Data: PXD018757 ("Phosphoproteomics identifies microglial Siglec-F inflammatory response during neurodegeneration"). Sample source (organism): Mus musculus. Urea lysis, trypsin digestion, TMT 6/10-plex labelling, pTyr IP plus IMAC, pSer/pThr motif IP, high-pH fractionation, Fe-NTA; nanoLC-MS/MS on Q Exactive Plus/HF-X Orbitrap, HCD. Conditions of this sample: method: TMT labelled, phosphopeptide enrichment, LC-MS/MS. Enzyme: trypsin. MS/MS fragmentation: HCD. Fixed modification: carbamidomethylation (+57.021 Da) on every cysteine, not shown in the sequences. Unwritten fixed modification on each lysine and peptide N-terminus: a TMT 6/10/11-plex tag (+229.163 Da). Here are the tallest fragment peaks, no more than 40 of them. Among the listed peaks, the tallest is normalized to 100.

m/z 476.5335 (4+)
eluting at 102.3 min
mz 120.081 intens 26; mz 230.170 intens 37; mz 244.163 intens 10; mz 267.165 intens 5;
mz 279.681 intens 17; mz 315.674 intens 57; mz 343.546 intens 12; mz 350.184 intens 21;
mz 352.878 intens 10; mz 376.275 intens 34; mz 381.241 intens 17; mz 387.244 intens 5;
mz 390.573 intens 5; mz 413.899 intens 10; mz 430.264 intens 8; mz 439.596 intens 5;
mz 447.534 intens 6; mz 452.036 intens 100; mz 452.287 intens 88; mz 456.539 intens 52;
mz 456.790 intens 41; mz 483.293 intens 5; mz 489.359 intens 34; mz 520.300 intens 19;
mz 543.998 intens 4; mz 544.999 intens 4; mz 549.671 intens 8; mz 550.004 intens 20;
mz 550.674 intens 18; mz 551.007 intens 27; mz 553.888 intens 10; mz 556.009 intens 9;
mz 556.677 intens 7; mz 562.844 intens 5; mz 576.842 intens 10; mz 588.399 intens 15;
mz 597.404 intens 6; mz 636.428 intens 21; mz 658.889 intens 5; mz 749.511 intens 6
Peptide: REDS(ph)KLFLK [very high]
Mods: phosphorylation on S4
Formula: C75[13C]12H147N17[15N]3O24P
Bond coverage: 6 of 8
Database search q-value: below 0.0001
From protein: Large neutral amino acids transporter small subunit 4 (Slc43a2, Q8CGA3)
Taxon: Mus musculus
Measured neutral mass: 1902.105 Da
Ion assignments:
mz,ion
452.036,p-H3PO4++++
452.287,p-H3PO4++++ 13C
315.674,b3++
230.170,intact tag
376.275,y1
489.359,y2
120.081,imm F
350.184,b4-H3PO4++
636.428,y3
588.399,y6-H3PO4++
553.888,y5++
749.511,y4
658.889,b7-H3PO4++